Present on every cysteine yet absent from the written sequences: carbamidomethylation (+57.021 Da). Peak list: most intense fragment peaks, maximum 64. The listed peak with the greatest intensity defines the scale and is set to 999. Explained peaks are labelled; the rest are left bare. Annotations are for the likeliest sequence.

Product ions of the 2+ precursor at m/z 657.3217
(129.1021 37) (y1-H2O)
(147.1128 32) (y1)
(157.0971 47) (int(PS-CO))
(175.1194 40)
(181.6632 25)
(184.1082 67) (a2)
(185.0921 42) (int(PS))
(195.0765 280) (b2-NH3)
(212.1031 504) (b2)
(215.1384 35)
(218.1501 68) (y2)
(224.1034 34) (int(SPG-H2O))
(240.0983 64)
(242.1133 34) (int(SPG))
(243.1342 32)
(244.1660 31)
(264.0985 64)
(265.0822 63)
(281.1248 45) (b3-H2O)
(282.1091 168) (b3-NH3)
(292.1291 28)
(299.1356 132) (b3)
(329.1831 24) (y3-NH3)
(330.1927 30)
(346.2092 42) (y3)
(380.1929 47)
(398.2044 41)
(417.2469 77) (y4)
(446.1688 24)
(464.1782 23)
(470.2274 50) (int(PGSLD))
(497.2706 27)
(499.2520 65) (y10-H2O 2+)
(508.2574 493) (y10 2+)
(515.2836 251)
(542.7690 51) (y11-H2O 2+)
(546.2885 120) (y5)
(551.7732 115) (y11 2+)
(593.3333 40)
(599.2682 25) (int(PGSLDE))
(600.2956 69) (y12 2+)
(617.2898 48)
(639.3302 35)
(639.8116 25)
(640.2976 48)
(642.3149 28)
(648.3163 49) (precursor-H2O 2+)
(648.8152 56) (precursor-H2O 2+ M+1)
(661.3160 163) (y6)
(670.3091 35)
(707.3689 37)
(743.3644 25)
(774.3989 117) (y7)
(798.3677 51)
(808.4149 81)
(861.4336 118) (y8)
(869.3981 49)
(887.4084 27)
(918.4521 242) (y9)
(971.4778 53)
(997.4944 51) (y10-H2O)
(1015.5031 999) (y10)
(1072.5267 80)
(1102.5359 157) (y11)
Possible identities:
* NPSPGSLDEAQAK | 99%
Modifications: none
Formula: C54H88N16O22
Calculated monoisotopic mass: 1312.6259 Da
Mass error: +2.2 ppm
Share of listed intensity explained: 75%
Backbone bonds with an ion: 12 of 12
Source protein: Uncharacterized HIT-like protein Rv0759c (Rv0759c, P9WML3)
Residues: 112-124
Observed mass: 1312.629 Da
Residues the ladder does not order: none
Likely co-fragmented peptide: IETYTTTTTGAR, charge 2, m/z 657.83; its peaks: y1 175.1194, b2 243.1342, y7 707.3689, y8 808.4149, y9 971.4778, y10 1072.5267

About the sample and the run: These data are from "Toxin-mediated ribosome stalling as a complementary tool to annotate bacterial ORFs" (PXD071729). The sample was prepared from Mycobacterium tuberculosis H37Rv. The enzyme used for digestion was trypsin. The spectra were recorded on Orbitrap Eclipse.